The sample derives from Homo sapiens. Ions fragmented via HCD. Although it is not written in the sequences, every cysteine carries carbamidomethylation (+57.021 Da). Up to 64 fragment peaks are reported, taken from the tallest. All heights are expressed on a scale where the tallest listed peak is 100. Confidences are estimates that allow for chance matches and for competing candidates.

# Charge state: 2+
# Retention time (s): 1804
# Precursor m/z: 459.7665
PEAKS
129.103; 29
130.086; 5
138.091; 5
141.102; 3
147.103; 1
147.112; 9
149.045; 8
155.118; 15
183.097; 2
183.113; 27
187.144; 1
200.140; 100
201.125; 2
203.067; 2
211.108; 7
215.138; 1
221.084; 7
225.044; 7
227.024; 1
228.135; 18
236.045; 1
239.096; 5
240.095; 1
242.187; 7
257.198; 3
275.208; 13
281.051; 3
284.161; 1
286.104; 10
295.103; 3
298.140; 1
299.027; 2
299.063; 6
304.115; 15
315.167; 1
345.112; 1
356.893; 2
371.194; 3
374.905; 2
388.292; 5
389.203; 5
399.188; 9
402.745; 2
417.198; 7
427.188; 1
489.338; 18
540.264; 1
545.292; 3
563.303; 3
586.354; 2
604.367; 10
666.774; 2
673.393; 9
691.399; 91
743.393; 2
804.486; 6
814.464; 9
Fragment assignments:
147.112: y1 +K
275.208: y2 +K
388.292: y3 +L
489.338: y4 +T
604.367: y5 +D
691.399: y6 +S
804.486: y7 +L
402.745: y7++
228.135: b2 +NL
315.167: b3 +S
129.103: y1-H2O
130.086: y1-NH3
257.198: y2-H2O
586.354: y5-H2O
673.393: y6-H2O
211.108: b2-NH3
298.140: b3-NH3
200.140: a2
183.113: int. LS-H2O
187.144: int. TL-CO
201.125: int. LS
203.067: int. SD
215.138: int. TL
242.187: int. LK
286.104: int. SDT-H2O
304.115: int. SDT
417.198: int. LSDT
Leading candidate: NLSDTLKK (99%)
Bond coverage: 7 of 7 | Protein: Rap1 GTPase-GDP dissociation stimulator 1 (RAP1GDS1, P52306) | Protein positions: 3-10 | Protein's organism: Homo sapiens | Residues whose order the peaks leave open: none